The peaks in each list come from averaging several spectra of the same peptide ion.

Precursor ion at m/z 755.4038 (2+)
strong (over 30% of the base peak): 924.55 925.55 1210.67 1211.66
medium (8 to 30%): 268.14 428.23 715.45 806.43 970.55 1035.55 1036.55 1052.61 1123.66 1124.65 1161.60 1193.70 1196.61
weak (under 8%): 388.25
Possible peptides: {"LWSAQASSEINL[Label:13C(6)]GK": "probable, 90%"}
Theoretical neutral mass: 1508.7930 Da | Matched intensity: 80% | Cleavages seen: 4 of 13 | Protein match: Glycogen phosphorylase (glgP, P0AC86) | Species: Escherichia coli
Peak labels: 924.55 [y_9+]; 925.55 [y_9+ 13C]; 1035.55 [y_10-NH3+]; 1036.55 [y_10-NH3+ 13C]; 1052.61 [y_10+]; 1123.66 [y_11+]; 1124.65 [y_11+ 13C]; 1193.70 [y_12-NH3+]; 1210.67 [y_12+]; 1211.66 [y_12+ 13C]

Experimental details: Sample source (organism): Escherichia coli. Peptide fragmentation: HCD. Fragment tolerance: 0.5 m/z.